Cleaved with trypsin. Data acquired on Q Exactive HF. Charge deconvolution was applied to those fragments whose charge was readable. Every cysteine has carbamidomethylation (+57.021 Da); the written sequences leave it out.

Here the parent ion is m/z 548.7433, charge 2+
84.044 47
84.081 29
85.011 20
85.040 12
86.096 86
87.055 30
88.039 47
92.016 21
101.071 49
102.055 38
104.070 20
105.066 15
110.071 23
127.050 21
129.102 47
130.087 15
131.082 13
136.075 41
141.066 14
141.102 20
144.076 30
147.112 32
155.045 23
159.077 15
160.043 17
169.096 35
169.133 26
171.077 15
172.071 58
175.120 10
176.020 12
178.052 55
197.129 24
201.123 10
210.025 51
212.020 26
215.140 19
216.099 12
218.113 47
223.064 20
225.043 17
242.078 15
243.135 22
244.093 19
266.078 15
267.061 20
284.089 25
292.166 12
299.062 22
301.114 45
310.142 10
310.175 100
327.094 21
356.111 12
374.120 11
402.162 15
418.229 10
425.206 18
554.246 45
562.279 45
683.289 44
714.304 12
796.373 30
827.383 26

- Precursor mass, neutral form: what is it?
  By the relation M = (m/z − 1.00728) × 2, M is 1095.472 Da.

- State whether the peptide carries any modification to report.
  Yes. Modification(s): deamidation on Q6.

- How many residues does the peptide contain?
  Residue count: 9.

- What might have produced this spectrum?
  NGELEQ(+0.98)DYK (prob. 99%)

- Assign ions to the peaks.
  147.112 [y1] | 310.175 [y2] | 425.206 [y3] | 554.246 [y4] | 683.289 [y5] | 796.373 [y6] | 172.071 [b2] | 301.114 [b3] | 129.102 [y1-H2O] | 130.087 [y1-NH3] | 292.166 [y2-H2O] | 155.045 [b2-NH3] | 284.089 [b3-NH3] | 87.055 [a1] | 144.076 [a2] | 356.111 [internal EQ(+0.98)D-H2O] | 374.120 [internal EQ(+0.98)D] | 84.044 [E-H2O immonium] | 84.081 [K-NH3 immonium] | 86.096 [L/I immonium] | 88.039 [D immonium] | 102.055 [E immonium] | 136.075 [Y immonium]

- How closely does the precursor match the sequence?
  Calc. m/z 548.7433, error 0.0 ppm.

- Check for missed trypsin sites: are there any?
  No missed sites.